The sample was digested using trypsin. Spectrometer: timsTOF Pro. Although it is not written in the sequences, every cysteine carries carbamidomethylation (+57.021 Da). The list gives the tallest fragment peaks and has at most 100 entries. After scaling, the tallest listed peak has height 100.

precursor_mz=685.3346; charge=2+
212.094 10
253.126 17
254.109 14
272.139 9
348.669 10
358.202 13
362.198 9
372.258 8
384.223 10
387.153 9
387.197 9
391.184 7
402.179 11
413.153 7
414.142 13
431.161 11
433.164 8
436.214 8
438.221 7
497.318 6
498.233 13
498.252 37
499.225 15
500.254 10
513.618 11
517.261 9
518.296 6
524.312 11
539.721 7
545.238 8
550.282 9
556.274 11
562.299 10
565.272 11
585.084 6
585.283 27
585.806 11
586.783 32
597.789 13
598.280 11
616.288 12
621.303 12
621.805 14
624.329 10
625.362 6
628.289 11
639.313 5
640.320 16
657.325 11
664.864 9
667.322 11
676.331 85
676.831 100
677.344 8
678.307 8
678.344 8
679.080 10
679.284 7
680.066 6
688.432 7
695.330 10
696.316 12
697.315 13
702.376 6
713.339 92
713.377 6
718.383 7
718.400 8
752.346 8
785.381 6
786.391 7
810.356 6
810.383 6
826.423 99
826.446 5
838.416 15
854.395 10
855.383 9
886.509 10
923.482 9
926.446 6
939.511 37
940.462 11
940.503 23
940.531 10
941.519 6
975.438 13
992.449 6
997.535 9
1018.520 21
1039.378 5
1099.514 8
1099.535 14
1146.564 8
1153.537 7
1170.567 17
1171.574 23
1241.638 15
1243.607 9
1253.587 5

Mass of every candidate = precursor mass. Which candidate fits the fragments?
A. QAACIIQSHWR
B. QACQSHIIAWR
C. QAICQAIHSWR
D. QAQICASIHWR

QAACIIQSHWR, labeled A. b and y ions with a match: 9 for A, 5 for B, 6 for C and 6 for D.

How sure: 0.99
What each peak is: 253.126 -> b3-H2O, 254.109 -> b3-NH3, 413.153 -> b4-H2O, 414.142 -> b4-NH3, 431.161 -> b4, 498.252 -> y3, 585.283 -> y4, 598.280 -> b10++, 621.303 -> y10++, 621.805 -> y10++ isotope, 639.313 -> b6-H2O, 657.325 -> b6, 676.331 -> prec-H2O++, 676.831 -> prec-NH3++, 695.330 -> y5-H2O, 696.316 -> y5-NH3, 713.339 -> y5, 785.381 -> b7, 826.423 -> y6, 854.395 -> b8-H2O, 855.383 -> b8-NH3, 939.511 -> y7, 992.449 -> b9-NH3, 1099.535 -> y8, 1153.537 -> y9-NH3, 1170.567 -> y9, 1171.574 -> y9 isotope